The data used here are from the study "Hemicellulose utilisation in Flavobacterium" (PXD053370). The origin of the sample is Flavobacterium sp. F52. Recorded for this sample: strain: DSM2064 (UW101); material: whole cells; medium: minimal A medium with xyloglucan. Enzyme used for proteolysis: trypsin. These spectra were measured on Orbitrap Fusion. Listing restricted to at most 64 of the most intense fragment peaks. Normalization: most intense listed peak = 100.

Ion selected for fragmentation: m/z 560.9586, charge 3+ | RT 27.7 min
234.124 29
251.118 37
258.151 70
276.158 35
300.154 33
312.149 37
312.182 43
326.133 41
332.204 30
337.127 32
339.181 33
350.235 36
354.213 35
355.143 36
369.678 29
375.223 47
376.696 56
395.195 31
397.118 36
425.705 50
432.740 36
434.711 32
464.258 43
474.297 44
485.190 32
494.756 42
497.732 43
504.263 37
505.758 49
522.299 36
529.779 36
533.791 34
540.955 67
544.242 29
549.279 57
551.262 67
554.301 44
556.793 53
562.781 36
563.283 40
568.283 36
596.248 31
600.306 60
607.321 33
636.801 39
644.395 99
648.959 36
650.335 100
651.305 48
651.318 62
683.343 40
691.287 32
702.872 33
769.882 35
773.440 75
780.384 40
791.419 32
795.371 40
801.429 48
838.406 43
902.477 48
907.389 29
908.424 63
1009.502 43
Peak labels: 276.16 is y2 +EK, 375.22 is y3 +V, 474.30 is y4 +V, 644.40 is y6 +GI, 773.44 is y7 +E, 902.48 is y8 +E, 464.26 is b4, 650.34 is b5 +W, 908.42 is b7 +EE, 600.31 is y10-H2O 2+, 332.20 is b3-H2O, 300.15 is internal EGI
Candidate: VIHNWEEEGIVVEK, 50% or VLHNWEEEGIVVEK, 50%
Mass alone cannot separate the I and L versions.
Measured neutral mass: 1679.854 Da